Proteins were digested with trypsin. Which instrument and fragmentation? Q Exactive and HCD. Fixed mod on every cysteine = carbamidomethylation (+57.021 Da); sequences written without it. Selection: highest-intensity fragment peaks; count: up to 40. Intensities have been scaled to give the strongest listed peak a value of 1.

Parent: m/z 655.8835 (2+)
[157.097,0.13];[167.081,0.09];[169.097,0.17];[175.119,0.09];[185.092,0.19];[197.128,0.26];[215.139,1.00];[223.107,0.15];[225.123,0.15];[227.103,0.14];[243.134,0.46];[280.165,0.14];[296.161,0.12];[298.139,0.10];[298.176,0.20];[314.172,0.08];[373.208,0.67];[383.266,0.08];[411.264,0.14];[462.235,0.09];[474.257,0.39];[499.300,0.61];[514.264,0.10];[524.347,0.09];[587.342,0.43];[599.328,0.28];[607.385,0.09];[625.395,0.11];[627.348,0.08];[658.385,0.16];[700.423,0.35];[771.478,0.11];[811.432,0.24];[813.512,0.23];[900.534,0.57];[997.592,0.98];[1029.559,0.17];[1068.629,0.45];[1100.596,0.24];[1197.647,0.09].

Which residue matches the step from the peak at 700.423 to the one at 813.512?
Observed difference: 113.089. Matching residue: leucine or isoleucine (L/I). Residue mass: 113.084.

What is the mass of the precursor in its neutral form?
Subtract 1.00728 from the m/z and multiply the result by 2: 1309.752 Da.

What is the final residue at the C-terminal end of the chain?
Lysine, i.e. K.

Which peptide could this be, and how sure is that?
* EIAPSLILTPEK (prob. 99%)

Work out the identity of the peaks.
373.21 → y3+
474.26 → y4+
587.34 → y5+
700.42 → y6+
813.51 → y7+
900.53 → y8+
997.59 → y9+
499.30 → y9++
1068.63 → y10+
243.13 → b2+
314.17 → b3+
225.12 → b2-H2O+
296.16 → b3-H2O+
215.14 → a2+
157.10 → int PS-CO
167.08 → int PS-H2O
169.10 → int AP
185.09 → int PS
227.10 → int PE
280.17 → int PSL-H2O
298.18 → int PSL
524.35 → int PSLIL
625.40 → int PSLILT

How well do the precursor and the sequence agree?
Error in ppm: +2.4 (calculated m/z 655.8819).

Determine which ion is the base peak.
m/z 215.139 = a2+; the first 2 residues (EI), charge 1+, minus CO.

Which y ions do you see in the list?
y3, y4, y5, y6, y7, y8, y9 and y10.

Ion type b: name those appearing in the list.
b2 and b3.